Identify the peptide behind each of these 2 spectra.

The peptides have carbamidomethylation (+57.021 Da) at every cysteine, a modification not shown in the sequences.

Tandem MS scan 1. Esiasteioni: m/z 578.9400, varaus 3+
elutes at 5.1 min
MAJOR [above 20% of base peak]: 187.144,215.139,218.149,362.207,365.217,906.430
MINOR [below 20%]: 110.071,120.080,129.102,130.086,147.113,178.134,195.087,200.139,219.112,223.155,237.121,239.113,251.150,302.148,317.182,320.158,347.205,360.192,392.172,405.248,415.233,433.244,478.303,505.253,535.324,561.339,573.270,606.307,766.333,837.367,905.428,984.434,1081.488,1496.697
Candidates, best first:
- THTGEKPFACTICGR (prob. 90%)
Chemical formula: C72H115N23O23S2
Interpreted peaks: H immonium at 110.071; F immonium at 120.080; b2 at 239.113; y3 at 392.172; y4 at 505.253; precursor-NH3³⁺ at 573.270; y5 at 606.307; y6 at 766.333; y7 at 837.367; y8 at 984.434; y9 at 1081.488; y13 at 1496.697

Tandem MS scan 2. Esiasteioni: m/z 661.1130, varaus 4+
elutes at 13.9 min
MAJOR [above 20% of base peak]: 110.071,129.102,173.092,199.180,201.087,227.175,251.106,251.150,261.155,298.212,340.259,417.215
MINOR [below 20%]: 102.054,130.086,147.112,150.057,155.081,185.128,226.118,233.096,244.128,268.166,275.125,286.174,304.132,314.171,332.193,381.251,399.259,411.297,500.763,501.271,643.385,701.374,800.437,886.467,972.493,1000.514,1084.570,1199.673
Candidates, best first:
- AEIIHHLADLLTDQRDEILLANK (prob. 90%)
Chemical formula: C116H193N33O37
Interpreted peaks: E immonium at 102.054; H immonium at 110.071; y1-H2O at 129.102; y1-NH3 at 130.086; y1 at 147.112; a2 at 173.092; b2 at 201.087; y2-NH3 at 244.128; y2 at 261.155; a3 at 286.174; int. LLA at 298.212; b3 at 314.171; y3 at 332.193; int. ILL at 340.259; int. ILLA at 411.297; b9²⁺ at 500.763; b6 at 701.374; b9 at 1000.514; y10 at 1199.673

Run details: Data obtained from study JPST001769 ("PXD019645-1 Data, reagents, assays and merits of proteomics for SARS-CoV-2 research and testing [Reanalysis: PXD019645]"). Digestion: trypsin. The data come from Orbitrap Fusion Lumos.